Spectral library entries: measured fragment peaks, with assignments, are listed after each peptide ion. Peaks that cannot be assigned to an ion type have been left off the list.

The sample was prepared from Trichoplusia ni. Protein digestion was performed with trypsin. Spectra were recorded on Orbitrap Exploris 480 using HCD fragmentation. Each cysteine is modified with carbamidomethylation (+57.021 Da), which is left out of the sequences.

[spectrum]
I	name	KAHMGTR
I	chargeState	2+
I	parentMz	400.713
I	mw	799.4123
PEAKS
158.093 18 = y1-NH3
175.120 99 = y1
182.130 50 = b2-H2O
183.114 51 = b2-NH3
200.141 53 = b2
209.105 149 = AH internal
241.113 28 = HM-CO internal
269.108 94 = HM internal
292.145 17 = y5-H2O++
301.149 999 = y5++
309.206 20 = a3
316.164 20 = y3-NH3
319.190 47 = b3-H2O
320.174 27 = b3-NH3
333.190 276 = y3
336.668 166 = y6++
337.201 40 = b3
340.146 28 = AHM internal
391.711 25 = p-H2O++
392.203 118 = p-NH3++
447.205 38 = y4-NH3
464.232 671 = y4
584.265 34 = y5-NH3
601.292 480 = y5
655.308 29 = y6-NH3
672.330 622 = y6
ID confidence: firm, 99%

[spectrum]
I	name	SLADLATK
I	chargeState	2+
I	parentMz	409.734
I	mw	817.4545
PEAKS
129.104 92 = y1-H2O
130.088 60 = y1-NH3
147.114 106 = y1
173.130 999 = a2
201.125 118 = b2
230.151 37 = y2-H2O
248.162 163 = y2
300.158 83 = LAD internal
319.201 70 = y3
371.195 59 = ADLA internal
432.285 122 = y4
547.314 81 = y5
600.342 29 = y6-H2O
618.349 412 = y6
ID confidence: firm, 99%